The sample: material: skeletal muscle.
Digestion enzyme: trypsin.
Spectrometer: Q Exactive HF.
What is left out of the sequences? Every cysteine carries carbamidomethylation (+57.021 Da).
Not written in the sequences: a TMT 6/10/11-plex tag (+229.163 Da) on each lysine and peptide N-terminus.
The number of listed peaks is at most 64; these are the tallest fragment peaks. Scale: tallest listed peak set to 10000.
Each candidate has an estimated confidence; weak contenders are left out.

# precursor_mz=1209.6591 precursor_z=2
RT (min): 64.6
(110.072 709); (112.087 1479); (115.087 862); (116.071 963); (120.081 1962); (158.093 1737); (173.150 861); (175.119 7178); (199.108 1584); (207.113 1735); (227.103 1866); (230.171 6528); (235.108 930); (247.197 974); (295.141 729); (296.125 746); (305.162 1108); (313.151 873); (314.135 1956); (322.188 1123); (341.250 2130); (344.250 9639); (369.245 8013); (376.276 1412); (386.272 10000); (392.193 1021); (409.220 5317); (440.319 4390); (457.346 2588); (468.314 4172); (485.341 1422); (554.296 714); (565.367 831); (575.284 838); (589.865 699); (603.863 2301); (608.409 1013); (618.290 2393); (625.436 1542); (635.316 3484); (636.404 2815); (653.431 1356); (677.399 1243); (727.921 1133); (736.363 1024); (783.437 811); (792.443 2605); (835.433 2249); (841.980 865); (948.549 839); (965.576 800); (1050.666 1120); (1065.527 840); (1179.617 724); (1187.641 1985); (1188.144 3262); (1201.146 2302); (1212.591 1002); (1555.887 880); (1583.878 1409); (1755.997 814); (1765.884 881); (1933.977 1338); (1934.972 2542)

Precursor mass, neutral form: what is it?
The calculation (m/z − 1.00728) × 2 returns 2417.304 Da.

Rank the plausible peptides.
RVPAPTNLQFTEVTPESFR
Estimated probability: 99%

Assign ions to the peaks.
386.27 is b1 | 175.12 is y1 | 230.17 is intact tag | 409.22 is y3 | 468.31 is b2-NH3 | 635.32 is y5 | 636.40 is b4-NH3 | 792.44 is b12++ | 457.35 is a2 | 1934.97 is y17 isotope | 618.29 is y5-NH3 | 1201.15 is precursor-NH3++ | 603.86 is b9++ | 835.43 is y7 | 120.08 is imm(F) | 314.14 is internal-PES | 227.10 is internal-PE | 158.09 is y1-NH3 | 207.11 is internal-SF-CO | 199.11 is internal-PT | 625.44 is a4 | 112.09 is imm(R-NH3) | 485.34 is b2 | 1583.88 is b12 | 653.43 is b4 | 1933.98 is y17 | 677.40 is b10++ | 727.92 is b11++ | 322.19 is y2 | 305.16 is y2-NH3 | 736.36 is y6 | 392.19 is y3-NH3 | 1212.59 is y10 | 235.11 is internal-SF | 1765.88 is y15 | 1555.89 is a12 | 313.15 is internal-PTN | 841.98 is b13++ | 1065.53 is y9 | 948.55 is b7-NH3 | 565.37 is b3-NH3 | 783.44 is b12-H2O++ | 965.58 is b7 | 296.13 is internal-PES-H2O | 295.14 is internal-PTN-H2O | 554.30 is internal-PTNLQ

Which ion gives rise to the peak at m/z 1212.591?
The peak at m/z 1212.591 is y10: the last 10 residues (FTEVTPESFR), charge 1+.

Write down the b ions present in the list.
b1, b2, b4, b7, b9, b10, b11, b12 and b13.

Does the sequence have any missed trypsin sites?
Uncut after R1; total 1.